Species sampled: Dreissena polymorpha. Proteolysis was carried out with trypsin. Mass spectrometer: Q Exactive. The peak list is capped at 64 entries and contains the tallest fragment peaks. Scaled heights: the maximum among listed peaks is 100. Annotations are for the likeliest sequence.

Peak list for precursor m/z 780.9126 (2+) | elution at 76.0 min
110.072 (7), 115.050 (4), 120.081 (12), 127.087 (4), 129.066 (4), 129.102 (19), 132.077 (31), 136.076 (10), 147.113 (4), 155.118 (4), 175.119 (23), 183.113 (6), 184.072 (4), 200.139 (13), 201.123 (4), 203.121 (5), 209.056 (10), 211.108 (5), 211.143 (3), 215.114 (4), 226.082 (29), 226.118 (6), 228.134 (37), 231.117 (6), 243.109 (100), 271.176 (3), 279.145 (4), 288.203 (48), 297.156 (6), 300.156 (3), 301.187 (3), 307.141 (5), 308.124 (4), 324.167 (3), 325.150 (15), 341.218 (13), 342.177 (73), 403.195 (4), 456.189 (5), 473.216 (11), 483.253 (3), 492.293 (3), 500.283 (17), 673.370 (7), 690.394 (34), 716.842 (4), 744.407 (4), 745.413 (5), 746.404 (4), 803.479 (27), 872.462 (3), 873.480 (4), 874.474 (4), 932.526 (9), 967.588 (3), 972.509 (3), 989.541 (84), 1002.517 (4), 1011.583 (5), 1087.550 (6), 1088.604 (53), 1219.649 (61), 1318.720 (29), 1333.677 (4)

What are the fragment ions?
175.119: y1
288.203: y2
492.293: y4
690.394: y6
803.479: y7
932.526: y8
989.541: y9
1088.604: y10
1219.649: y11
1318.720: y12
243.109: b2
342.177: b3
473.216: b4
271.176: y2-NH3
673.370: y6-NH3
972.509: y9-NH3
226.082: b2-NH3
324.167: b3-H2O
325.150: b3-NH3
456.189: b4-NH3
215.114: a2
200.139: internal QV-CO
203.121: internal VM-CO
211.143: internal LP
228.134: internal QV
231.117: internal VM
300.156: internal GEL
403.195: internal PTGF
120.081: imm. F

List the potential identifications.
1. NQVMVGELPTGFLR [0.99]

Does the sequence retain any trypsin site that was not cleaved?
No missed sites.

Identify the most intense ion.
m/z 243.109: b2, the first 2 residues (NQ), charge 1+.

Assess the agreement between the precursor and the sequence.
The theoretical m/z is 780.9138, which gives an error of -1.5 ppm.

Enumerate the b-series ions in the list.
b2, b3 and b4.